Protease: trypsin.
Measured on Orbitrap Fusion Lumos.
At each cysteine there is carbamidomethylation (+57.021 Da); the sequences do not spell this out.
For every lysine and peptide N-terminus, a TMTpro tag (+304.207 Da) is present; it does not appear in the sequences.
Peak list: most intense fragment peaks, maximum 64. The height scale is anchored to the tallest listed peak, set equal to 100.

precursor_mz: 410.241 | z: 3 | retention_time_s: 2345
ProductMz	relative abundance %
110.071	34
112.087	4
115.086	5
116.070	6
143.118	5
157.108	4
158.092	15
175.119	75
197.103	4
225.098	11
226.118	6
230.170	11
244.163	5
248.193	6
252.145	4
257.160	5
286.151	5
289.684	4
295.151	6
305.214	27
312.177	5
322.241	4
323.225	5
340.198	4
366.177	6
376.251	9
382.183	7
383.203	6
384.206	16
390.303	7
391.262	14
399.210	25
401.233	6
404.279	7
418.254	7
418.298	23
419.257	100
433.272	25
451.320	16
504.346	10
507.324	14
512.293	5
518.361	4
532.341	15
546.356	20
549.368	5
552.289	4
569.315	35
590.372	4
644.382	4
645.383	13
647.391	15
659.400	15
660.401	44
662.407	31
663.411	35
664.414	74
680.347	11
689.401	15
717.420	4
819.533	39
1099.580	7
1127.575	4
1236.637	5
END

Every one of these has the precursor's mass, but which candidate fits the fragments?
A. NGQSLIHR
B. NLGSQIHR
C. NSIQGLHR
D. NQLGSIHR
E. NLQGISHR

Select E (NLQGISHR).

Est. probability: 99%
Ions assigned: 419.257 is b1+ | 175.119 is y1+ | 660.401 is b3+ | 569.315 is y5+ | 110.071 is imm. H | 305.214 is intact tag | 399.210 is y3+ | 532.341 is b2+ | 158.092 is y1-NH3+ | 391.262 is a1+ | 680.347 is y6-NH3+ | 225.098 is int. SH | 504.346 is a2+ | 382.183 is y3-NH3+ | 295.151 is y2-NH3+ | 312.177 is y2+ | 512.293 is y4+ | 112.087 is imm. R-NH3 | 197.103 is int. SH-CO | 717.420 is b4+ | 552.289 is y5-NH3+ | 157.108 is y1-H2O+